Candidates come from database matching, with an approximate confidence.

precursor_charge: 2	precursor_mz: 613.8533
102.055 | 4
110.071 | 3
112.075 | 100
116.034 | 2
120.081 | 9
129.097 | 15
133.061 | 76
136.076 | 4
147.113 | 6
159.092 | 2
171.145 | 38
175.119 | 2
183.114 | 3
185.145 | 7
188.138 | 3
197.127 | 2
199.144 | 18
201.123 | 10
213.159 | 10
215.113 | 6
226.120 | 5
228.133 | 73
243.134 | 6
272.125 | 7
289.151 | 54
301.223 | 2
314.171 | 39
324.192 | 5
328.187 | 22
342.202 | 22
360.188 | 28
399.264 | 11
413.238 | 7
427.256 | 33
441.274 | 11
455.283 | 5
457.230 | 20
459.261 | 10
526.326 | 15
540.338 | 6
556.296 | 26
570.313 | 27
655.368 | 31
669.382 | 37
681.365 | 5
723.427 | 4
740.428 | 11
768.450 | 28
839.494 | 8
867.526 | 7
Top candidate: VVDLVELVAK(+27.99)N
Posterior probability: 90%
Mods: formylation on K10 | Formula: C55H95N13O18 | Calculated monoisotopic mass: 1225.6918 Da | Precursor mass error: +0.2 ppm | Intensity explained: 50% | Bond coverage: 9 of 10 | Measured neutral mass: 1225.692 Da
Marked peaks: 102.055 [E immonium], 116.034 [y1-NH3], 133.061 [y1], 199.144 [b2], 272.125 [y2-NH3], 289.151 [y2], 314.171 [b3], 324.192 [internal LVE-H2O], 328.187 [internal VDL], 342.202 [internal LVE], 360.188 [y3], 413.238 [internal ELVA], 427.256 [b4], 441.274 [internal VELV], 457.230 [internal DLVE], 459.261 [y4], 526.326 [b5], 655.368 [b6], 768.450 [b7], 867.526 [b8]

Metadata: The peptides result from digestion with trypsin.